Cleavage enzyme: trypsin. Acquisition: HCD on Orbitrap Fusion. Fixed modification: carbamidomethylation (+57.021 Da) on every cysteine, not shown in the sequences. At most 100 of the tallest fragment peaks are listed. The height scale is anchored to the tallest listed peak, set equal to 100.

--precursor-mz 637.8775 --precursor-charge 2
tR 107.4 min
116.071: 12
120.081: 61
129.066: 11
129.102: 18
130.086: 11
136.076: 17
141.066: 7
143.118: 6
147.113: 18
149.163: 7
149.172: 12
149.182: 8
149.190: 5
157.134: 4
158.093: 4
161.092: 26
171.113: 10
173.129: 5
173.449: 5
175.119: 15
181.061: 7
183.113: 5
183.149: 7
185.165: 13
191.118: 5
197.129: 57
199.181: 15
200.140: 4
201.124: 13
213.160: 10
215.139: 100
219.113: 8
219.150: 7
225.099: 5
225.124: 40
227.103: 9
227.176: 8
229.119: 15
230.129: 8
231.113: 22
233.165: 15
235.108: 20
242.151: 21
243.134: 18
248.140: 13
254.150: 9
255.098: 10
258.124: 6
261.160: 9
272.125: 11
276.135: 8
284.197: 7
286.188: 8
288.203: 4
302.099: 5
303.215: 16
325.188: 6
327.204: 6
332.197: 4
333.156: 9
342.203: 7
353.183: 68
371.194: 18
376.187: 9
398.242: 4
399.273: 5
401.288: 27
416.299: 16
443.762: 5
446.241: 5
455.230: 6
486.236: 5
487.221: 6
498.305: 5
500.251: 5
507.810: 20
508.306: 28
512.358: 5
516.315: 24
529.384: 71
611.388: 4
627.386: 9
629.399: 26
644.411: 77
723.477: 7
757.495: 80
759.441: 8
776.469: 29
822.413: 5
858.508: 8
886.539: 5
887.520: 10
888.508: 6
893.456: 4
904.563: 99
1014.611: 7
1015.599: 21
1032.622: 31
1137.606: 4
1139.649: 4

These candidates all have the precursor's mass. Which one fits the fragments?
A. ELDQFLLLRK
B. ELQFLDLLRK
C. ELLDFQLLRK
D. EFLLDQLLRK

Choice B (ELQFLDLLRK). The b and y ions that match come to 6 for A, 10 for B, 6 for C and 4 for D.

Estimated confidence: near certain, 99%
Fragment ions: 120.081 -> F immonium | 129.102 -> y1-H2O+ | 130.086 -> y1-NH3+ | 147.113 -> y1+ | 199.181 -> internal-LL-CO | 201.124 -> internal-LD-CO | 215.139 -> a2+ | 225.124 -> b2-H2O+ | 227.176 -> internal-LL | 229.119 -> internal-LD | 233.165 -> internal-FL-CO | 242.151 -> internal-LQ | 243.134 -> b2+ | 248.140 -> internal-QF-CO | 261.160 -> internal-FL | 276.135 -> internal-QF | 286.188 -> y2-NH3+ | 303.215 -> y2+ | 342.203 -> internal-LDL | 353.183 -> b3-H2O+ | 371.194 -> b3+ | 376.187 -> internal-FLD | 399.273 -> y3-NH3+ | 416.299 -> y3+ | 498.305 -> internal-DLLR | 500.251 -> b4-H2O+ | 507.810 -> y8-H2O++ | 508.306 -> y8-NH3++ | 512.358 -> y4-NH3+ | 529.384 -> y4+ | 627.386 -> y5-NH3+ | 644.411 -> y5+ | 757.495 -> y6+ | 904.563 -> y7+ | 1014.611 -> y8-H2O+ | 1015.599 -> y8-NH3+ | 1032.622 -> y8+